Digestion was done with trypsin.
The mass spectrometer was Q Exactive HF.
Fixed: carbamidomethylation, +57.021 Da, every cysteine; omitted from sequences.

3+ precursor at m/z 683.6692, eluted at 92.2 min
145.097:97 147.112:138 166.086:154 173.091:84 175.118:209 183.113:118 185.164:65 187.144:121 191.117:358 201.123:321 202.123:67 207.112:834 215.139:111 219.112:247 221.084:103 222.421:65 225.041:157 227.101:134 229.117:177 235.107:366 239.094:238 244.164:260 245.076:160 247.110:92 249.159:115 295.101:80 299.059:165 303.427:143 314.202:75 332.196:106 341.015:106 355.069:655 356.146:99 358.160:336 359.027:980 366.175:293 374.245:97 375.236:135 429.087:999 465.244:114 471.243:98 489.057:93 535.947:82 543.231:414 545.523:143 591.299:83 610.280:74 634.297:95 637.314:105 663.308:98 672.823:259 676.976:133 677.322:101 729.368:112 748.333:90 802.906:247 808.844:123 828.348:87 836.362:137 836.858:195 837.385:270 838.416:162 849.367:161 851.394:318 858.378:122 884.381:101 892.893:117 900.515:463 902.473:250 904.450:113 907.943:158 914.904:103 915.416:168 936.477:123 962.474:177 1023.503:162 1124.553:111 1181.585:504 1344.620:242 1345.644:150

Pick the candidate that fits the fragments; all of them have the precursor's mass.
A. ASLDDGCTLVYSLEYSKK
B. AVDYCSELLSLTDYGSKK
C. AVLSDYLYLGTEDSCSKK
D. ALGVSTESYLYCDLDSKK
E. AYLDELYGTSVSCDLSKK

Answer: E, AYLDELYGTSVSCDLSKK. Matched fragment ions of the b and y series: 1 for A, 1 for B, 1 for C, 2 for D and 12 for E.

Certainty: very high, 99%
Assignments: 147.112 is y(1); 936.477 is y(8); 1023.503 is y(9); 1124.553 is y(10); 1181.585 is y(11); 591.299 is y(11)(2+); 1344.620 is y(12); 672.823 is y(12)(2+); 729.368 is y(13)(2+); 851.394 is y(15)(2+); 907.943 is y(16)(2+); 235.107 is b(2); 207.112 is a(2); 358.160 is int LDE; 471.243 is int LDEL